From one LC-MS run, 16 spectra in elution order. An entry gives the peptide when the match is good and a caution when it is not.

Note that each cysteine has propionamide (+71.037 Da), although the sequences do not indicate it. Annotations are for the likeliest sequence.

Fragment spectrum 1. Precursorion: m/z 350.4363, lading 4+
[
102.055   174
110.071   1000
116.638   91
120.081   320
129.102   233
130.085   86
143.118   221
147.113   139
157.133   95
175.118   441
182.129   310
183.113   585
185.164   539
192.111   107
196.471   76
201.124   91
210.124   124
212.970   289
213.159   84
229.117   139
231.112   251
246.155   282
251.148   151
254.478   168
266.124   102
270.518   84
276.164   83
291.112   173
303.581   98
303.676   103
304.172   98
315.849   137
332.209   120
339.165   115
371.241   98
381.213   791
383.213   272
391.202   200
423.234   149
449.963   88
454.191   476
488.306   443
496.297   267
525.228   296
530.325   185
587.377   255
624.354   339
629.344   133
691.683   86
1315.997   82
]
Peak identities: 175.118 = y1 +R, 246.155 = y2 +A, 383.213 = y3 +H, 192.111 = y3^2, 496.297 = y4 +L, 624.354 = y5 +Q, 381.213 = y6^2 +H, 254.478 = y6^3, 315.849 = y8^3 +AL, 391.202 = y10^3 +E(-h2o)D, 339.165 = b3 +QVE(-h2o), 454.191 = b4 +D, 525.228 = b5 +A, 210.124 = b2-H2O, 251.148 = LH internal, 266.124 = HQ internal, 110.071 = immonium H
Top hit: QVE(-h2o)DALHQLHAR 50% / QVED(-h2o)ALHQLHAR 30% / other 20%
These differ only in where the modification sits.
Neutral mass: 1397.716 Da

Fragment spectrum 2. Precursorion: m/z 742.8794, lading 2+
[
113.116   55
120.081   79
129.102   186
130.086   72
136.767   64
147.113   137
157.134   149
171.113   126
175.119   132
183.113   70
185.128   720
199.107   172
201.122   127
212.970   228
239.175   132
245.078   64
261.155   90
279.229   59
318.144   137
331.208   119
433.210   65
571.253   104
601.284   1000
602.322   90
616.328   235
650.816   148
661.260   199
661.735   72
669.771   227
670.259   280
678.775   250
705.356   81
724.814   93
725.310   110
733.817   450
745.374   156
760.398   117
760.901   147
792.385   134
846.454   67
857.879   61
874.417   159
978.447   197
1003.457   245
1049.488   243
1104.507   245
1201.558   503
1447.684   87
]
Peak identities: 147.113 = y1 +K, 616.328 = y6, 745.374 = y7 +E, 874.417 = y8 +E, 1003.457 = y9 +E, 1104.507 = y10 +T, 1201.558 = y11 +P, 601.284 = y11^2, 650.816 = y12^2 +V, 185.128 = b2 +LA, 129.102 = y1-H2O, 130.086 = y1-NH3, 157.134 = a2, 171.113 = AV internal, 199.107 = PT internal
Top hit: LAVPTEEEPDSAVK 99%
Error: +2.5 ppm | Intensity explained: 49% | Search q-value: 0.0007 | Neutral mass: 1483.744 Da

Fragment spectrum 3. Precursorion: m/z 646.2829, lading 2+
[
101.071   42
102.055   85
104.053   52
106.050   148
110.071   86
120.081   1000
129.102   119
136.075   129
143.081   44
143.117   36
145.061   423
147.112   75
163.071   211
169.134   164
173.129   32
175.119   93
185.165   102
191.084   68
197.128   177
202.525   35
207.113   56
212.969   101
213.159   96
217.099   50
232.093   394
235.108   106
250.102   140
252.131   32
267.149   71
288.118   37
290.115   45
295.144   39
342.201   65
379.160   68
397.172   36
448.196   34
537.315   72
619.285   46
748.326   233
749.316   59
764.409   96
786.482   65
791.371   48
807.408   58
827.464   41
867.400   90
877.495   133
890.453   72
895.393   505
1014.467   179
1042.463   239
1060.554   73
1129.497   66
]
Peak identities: 106.050 = y1 +S, 163.071 = y2 +G, 250.102 = y3 +S, 397.172 = y4 +F, 619.285 = b5, 748.326 = b6 +E, 895.393 = b7 +F, 448.196 = b7^2, 1042.463 = b8 +F, 1129.497 = b9 +S, 145.061 = y2-H2O, 232.093 = y3-H2O, 379.160 = y4-H2O, 867.400 = a7, 1014.467 = a8, 207.113 = FS-CO internal, 217.099 = FS-H2O internal, 235.108 = FS internal, 267.149 = FF-CO internal, 295.144 = FF internal, 102.055 = immonium E, 120.081 = immonium F
Top hit: FRGEEEFFSGS 99%
Error: -0.3 ppm | Intensity explained: 64% | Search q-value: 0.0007 | Neutral mass: 1290.551 Da

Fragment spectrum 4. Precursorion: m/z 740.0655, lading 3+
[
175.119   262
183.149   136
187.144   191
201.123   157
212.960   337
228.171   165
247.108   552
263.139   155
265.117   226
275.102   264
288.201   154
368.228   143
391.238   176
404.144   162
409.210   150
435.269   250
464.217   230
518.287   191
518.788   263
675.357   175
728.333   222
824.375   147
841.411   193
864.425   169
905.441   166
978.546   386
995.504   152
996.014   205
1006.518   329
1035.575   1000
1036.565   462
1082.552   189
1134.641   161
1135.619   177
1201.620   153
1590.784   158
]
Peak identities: 175.119 = y1 +R, 288.201 = y2 +L, 978.546 = y8, 1035.575 = y9 +G, 518.287 = y9^2, 1134.641 = y10 +V, 228.171 = b2 +VK, 391.238 = b3 +Y, 1082.552 = b10, 518.788 = y9^2+i
Top hit: VKYVDLGGSYVGPTQNHILR selected as M+2 90%
Intensity explained: 34% | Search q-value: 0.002 | Neutral mass: 2217.175 Da (M+2 peak)

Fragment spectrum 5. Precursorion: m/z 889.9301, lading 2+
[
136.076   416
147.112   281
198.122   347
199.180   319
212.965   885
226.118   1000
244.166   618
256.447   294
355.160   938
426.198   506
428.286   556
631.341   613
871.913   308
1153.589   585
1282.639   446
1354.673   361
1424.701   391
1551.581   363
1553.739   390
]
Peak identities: 147.112 = y1 +K, 244.166 = y2 +P, 1153.589 = y10, 1282.639 = y11 +E, 1424.701 = y13 +AA, 1553.739 = y14 +E, 226.118 = b2 +PQ, 355.160 = b3 +E, 426.198 = b4 +A, 198.122 = a2
Top hit: PQEAAEFQAEFVSTPK 90%
Error: -3.7 ppm | Intensity explained: 57% | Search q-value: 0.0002 | Neutral mass: 1777.846 Da

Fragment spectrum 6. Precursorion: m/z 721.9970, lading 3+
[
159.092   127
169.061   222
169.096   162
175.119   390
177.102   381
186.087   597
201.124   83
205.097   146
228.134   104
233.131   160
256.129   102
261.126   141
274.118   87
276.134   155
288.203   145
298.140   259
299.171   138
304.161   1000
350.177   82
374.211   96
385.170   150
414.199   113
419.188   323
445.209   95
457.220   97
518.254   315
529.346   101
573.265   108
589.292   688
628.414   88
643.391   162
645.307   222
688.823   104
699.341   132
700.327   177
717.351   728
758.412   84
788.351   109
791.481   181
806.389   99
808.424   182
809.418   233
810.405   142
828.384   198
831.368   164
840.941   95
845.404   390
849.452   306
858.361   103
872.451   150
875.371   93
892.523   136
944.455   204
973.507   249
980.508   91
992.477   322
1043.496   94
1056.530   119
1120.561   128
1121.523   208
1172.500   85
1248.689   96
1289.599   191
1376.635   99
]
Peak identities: 175.119 = y1 +R, 304.161 = y2 +E, 419.188 = y3 +D, 518.254 = y4 +V, 589.292 = y5 +A, 717.351 = y6 +Q, 845.404 = y7 +Q, 992.477 = y8 +F, 1121.523 = y9 +E, 1289.599 = y11 +PA, 645.307 = y11^2, 1376.635 = y12 +S, 688.823 = y12^2, 186.087 = b2 +GQ, 299.171 = b3 +L, 875.371 = b8, 1172.500 = b11 +PAE, 699.341 = y6-H2O, 700.327 = y6-NH3, 350.177 = y6-H2O^2, 828.384 = y7-NH3, 414.199 = y7-H2O^2, 169.061 = b2-NH3, 169.096 = PA internal, 256.129 = SPA internal, 276.134 = FQ internal, 298.140 = PAE internal, 385.170 = SPAE internal, 445.209 = PAEF internal, 573.265 = PAEFQ internal, 159.092 = immonium W
Top hit: GQLGN(deam)WMSPAEFQQAVDER 95%
Error: +0.0 ppm | Intensity explained: 63% | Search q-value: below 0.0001 | Neutral mass: 2162.969 Da

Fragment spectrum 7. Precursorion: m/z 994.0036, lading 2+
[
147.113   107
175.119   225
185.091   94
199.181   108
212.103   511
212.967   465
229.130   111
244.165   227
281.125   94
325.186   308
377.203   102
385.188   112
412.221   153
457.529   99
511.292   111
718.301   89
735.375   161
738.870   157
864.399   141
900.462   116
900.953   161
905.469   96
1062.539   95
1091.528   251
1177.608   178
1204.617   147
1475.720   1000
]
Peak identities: 175.119 = y1 +R, 377.203 = y3 +MA, 735.375 = y7, 864.399 = y8 +E, 1091.528 = y10 +VQ, 1204.617 = y11 +I, 1475.720 = y13 +PC, 900.462 = y16^2 +PNL, 511.292 = b5, 229.130 = y2-NH3, 185.091 = SP internal, 212.103 = PN internal, 325.186 = PNL internal, 412.221 = SPNL internal
Top hit: VSPNLPCIVQEGAMVMAR selected as M+1 90%
Intensity explained: 63% | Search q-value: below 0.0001 | Neutral mass: 1985.993 Da (M+1 peak)

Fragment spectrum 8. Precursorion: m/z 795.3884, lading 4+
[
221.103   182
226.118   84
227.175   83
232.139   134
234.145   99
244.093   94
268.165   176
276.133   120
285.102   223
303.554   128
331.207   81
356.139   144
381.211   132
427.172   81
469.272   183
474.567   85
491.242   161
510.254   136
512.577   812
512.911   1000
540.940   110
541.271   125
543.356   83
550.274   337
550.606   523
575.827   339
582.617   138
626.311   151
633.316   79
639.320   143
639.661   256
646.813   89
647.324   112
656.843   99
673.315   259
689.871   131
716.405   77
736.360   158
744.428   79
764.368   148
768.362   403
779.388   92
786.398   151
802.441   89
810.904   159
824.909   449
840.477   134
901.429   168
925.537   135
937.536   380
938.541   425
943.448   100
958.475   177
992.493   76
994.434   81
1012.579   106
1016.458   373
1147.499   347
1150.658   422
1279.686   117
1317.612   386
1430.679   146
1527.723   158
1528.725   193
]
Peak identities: 234.145 = y2 +SK, 381.211 = y3 +F, 510.254 = y4 +E, 673.315 = y5 +Y, 786.398 = y6 +I, 901.429 = y7 +D, 1016.458 = y8 +D, 1147.499 = y9 +M, 1317.612 = y11 +GL, 1430.679 = y12 +L, 1527.723 = y13 +P, 764.368 = y13^2, 285.102 = b2 +M(ox)H, 356.139 = b3 +A, 427.172 = b4 +A, 646.813 = b12^2, 768.362 = b14^2 +QD, 512.577 = b14^3, 824.909 = b15^2 +L, 550.274 = b15^3, 582.617 = b16^3 +P, 958.475 = b18^2 +LG, 639.320 = b18^3, 221.103 = b2-CH4SO, 491.242 = b9-H2O^2, 244.093 = QD internal, 268.165 = PLG internal, 512.911 = b14^3+i, 550.606 = b15^3+i, 639.661 = b18^3+i, 1528.725 = y13+i
Top hit: M(ox)HAAYVRPGGVHQDLPLGLMDDIYEFSK selected as M+3 95%
Intensity explained: 63% | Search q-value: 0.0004 | Neutral mass: 3177.524 Da (M+3 peak)

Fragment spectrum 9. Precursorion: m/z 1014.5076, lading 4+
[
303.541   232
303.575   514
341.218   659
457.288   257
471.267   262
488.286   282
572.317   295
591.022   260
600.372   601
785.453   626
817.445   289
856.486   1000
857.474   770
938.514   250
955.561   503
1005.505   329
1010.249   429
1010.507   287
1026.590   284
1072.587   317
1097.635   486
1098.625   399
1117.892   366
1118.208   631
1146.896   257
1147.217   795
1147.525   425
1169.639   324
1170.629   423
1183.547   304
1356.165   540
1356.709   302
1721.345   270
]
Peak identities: 457.288 = y4, 572.317 = y5 +N(deam), 857.474 = y7 +WV, 1170.629 = y10 +AEL, 1356.165 = y24^2, 1117.892 = y30^3, 1146.896 = y31^3 +S, 341.218 = b3 +QVL, 488.286 = b4 +F, 471.267 = b4-NH3
Top hit: QVLFQSPENTQAPTHICASWESTSGIAELWVN(deam)GKPR selected as M+1 90%
Intensity explained: 29% | Neutral mass: 4054.001 Da (M+1 peak)

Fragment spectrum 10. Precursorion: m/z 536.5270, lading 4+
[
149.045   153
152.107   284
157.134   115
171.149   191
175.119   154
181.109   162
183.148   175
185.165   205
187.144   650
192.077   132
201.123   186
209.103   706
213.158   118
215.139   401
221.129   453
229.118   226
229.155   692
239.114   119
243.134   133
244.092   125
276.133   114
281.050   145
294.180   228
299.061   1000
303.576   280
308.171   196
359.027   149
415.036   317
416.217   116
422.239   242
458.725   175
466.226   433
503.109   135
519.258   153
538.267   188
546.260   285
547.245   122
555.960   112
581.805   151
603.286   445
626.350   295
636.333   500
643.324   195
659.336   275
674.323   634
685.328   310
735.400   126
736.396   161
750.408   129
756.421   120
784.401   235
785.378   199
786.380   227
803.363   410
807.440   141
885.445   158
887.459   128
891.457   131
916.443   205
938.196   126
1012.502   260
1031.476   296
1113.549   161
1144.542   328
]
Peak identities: nothing assigned
Top hit: no confident match
Neutral mass: 2142.079 Da

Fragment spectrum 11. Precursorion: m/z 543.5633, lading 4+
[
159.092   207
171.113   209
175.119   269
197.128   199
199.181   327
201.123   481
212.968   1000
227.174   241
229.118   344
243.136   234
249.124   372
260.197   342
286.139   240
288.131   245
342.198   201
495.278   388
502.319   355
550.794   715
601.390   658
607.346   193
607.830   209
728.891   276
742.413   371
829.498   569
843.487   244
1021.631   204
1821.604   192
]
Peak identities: 260.197 = y2 +LK, 502.319 = y4 +EI, 601.390 = y5 +V, 829.498 = y7 +DI, 227.174 = b2 +LL, 843.487 = b7, 550.794 = b9^2 +EQ, 607.346 = b10^2 +L, 728.891 = b12^2 +QD, 199.181 = a2, 201.123 = DI-CO internal, 229.118 = DI internal, 342.198 = IVE internal
Top hit: LLQHHITEQLQDIVEILK selected as M+1 99%
Intensity explained: 53% | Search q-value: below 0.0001 | Neutral mass: 2170.224 Da (M+1 peak)

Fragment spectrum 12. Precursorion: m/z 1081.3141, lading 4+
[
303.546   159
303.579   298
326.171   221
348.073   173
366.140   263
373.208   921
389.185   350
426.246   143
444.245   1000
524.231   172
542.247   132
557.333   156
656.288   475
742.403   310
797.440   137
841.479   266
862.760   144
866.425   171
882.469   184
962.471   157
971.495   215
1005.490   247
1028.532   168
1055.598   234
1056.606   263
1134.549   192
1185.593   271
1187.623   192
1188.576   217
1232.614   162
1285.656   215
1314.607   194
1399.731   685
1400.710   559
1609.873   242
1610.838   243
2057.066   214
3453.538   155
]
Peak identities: 373.208 = y3 +PEK, 444.245 = y4 +A, 557.333 = y5 +I, 742.403 = y7 +NA, 841.479 = y8 +V, 1055.598 = y10 +TL, 1399.731 = y13 +NTE, 1609.873 = y15 +PI, 389.185 = b3 +CIT, 971.495 = b17^2, 962.471 = b17-H2O^2, 326.171 = PLD internal, 542.247 = PLDSE internal, 656.288 = PLDSEN internal, 1056.606 = y10+i
Top hit: CITSLNEDLTVHGFIVQLPLDSENPINTETLVNAIAPEK selected as M+3 80% / other 20%
Neutral mass: 4321.227 Da (M+3 peak)

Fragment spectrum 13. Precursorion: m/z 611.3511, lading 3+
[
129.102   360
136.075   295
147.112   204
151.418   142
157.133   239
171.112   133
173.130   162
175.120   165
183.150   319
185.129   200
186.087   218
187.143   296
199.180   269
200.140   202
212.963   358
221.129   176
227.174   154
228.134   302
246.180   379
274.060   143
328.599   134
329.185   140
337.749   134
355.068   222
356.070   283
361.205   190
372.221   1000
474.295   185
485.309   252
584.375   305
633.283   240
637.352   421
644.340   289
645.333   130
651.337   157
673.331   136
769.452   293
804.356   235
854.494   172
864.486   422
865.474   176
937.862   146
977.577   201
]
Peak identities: 147.112 = y1 +K, 246.180 = y2 +V, 361.205 = y3 +D, 474.295 = y4 +L, 637.352 = y5 +Y, 864.486 = y7 +NL, 977.577 = y8 +L, 185.129 = b2 +IA, 644.340 = b6, 854.494 = b8 +PL, 129.102 = y1-H2O, 157.133 = a2, 136.075 = immonium Y
Top hit: IASLQMPLLNLYLDVK selected as M+1 99%
Intensity explained: 34% | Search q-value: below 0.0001 | Neutral mass: 1831.031 Da (M+1 peak)

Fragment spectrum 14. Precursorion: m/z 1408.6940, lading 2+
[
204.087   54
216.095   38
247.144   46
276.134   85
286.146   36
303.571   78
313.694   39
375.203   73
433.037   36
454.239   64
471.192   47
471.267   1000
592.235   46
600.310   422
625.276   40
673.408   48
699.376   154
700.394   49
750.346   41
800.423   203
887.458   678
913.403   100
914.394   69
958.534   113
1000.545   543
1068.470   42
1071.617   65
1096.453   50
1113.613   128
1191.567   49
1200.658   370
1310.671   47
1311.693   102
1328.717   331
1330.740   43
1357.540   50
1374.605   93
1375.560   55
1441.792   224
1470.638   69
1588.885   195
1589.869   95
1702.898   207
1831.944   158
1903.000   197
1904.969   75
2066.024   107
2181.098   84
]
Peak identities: 471.267 = y4, 600.310 = y5 +E, 699.376 = y6 +V, 800.423 = y7 +T, 887.458 = y8 +S, 1000.545 = y9 +I, 1113.613 = y10 +I, 1200.658 = y11 +S, 1328.717 = y12 +Q, 1441.792 = y13 +I, 1588.885 = y14 +F, 1702.898 = y15 +N, 1831.944 = y16 +E, 1903.000 = y17 +A, 2066.024 = y18 +Y, 247.144 = b2 +VF, 375.203 = b3 +Q, 750.346 = b7, 913.403 = b8 +Y, 1374.605 = b12, 286.146 = y2-NH3, 454.239 = y4-NH3, 1311.693 = y12-NH3, 1096.453 = b10-NH3, 1470.638 = b13-NH3, 276.134 = FQ internal
Top hit: VFQSSSNYAENFIQSIISTVEPAQR selected as M+1 80% / VFQSSSN(deam)YAENFIQSIISTVEPAQR 5%
The extra dalton could be deamidation or an isotope peak.
Neutral mass: 2815.373 Da (M+1 peak)

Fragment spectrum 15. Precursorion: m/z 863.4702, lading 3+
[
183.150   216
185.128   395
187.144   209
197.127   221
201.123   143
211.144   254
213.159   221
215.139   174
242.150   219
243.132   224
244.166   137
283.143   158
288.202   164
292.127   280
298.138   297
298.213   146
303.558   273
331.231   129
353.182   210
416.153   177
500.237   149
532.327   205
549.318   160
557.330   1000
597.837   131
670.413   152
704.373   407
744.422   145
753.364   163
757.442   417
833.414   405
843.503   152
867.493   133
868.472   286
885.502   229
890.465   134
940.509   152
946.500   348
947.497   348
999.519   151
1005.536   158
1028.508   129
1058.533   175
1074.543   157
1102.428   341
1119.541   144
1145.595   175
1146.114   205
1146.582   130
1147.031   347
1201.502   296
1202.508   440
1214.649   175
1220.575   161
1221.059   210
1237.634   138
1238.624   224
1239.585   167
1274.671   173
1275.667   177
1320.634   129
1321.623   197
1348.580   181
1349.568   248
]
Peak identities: 331.231 = y3 +ALK, 557.330 = y5 +PE, 670.413 = y6 +I, 757.442 = y7 +S, 885.502 = y8 +Q, 1214.649 = y11 +ESI, 1145.595 = y20^2, 185.128 = b2 +LA, 298.213 = b3 +I, 999.519 = b9, 1274.671 = b11 +KF, 867.493 = y8-H2O, 868.472 = y8-NH3, 298.138 = PEA internal, 1275.667 = b11+i
Top hit: LAIWEASLDKFVESIQSIPEALK selected as M+1 90%
Intensity explained: 28% | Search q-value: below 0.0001 | Neutral mass: 2587.389 Da (M+1 peak)

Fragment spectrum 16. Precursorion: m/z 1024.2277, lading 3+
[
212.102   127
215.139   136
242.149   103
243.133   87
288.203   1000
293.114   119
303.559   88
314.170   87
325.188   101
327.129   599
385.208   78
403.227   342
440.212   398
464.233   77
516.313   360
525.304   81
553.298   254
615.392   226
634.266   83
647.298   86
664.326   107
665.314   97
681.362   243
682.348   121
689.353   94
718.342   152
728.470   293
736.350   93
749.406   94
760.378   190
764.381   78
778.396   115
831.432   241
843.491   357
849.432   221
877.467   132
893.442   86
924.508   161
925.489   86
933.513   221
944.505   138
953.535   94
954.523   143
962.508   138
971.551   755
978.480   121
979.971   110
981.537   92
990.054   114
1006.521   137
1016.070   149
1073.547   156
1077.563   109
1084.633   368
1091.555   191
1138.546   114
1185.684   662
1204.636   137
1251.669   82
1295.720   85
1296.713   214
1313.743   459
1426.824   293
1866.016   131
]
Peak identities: 288.203 = y2 +LR, 403.227 = y3 +D, 516.313 = y4 +L, 615.392 = y5 +V, 728.470 = y6 +L, 843.491 = y7 +D, 971.551 = y8 +Q, 1084.633 = y9 +I, 1185.684 = y10 +T, 1313.743 = y11 +Q, 1426.824 = y12 +L, 1866.016 = y16, 933.513 = y16^2, 990.054 = y17^2 +I, 215.139 = b2 +LT, 778.396 = b7, 849.432 = b8 +A, 962.508 = b9 +L, 1091.555 = b10 +E, 1204.636 = b11 +I, 953.535 = y8-H2O, 954.523 = y8-NH3, 1295.720 = y11-H2O, 1296.713 = y11-NH3, 924.508 = y16-H2O^2, 981.537 = y17-NH3^2, 689.353 = b6-H2O, 760.378 = b7-H2O, 831.432 = b8-H2O, 944.505 = b9-H2O, 1073.547 = b10-H2O, 212.102 = PN internal, 242.149 = LQ internal, 243.133 = LE internal, 293.114 = YE internal, 314.170 = ALE internal, 325.188 = IPN internal, 327.129 = PND internal, 385.208 = AALE internal, 440.212 = IPND internal, 553.298 = PNDLL internal
Top hit: LTYESLAALEIPNDLLQTIQDLVLDLR selected as M+1 98%
Intensity explained: 80% | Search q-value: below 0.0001 | Neutral mass: 3069.661 Da (M+1 peak)

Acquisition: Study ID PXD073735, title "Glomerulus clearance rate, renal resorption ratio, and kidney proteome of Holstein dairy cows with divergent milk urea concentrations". The sample comes from Bos taurus. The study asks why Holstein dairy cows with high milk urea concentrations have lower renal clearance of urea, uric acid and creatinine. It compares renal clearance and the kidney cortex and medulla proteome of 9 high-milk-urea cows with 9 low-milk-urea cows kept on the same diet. Experimental condition: strain: German Holstein; material: kidney cortex and medulla; medium: total mixed ration, 15% crude protein. Digestion was done with trypsin. Run on Q Exactive HF.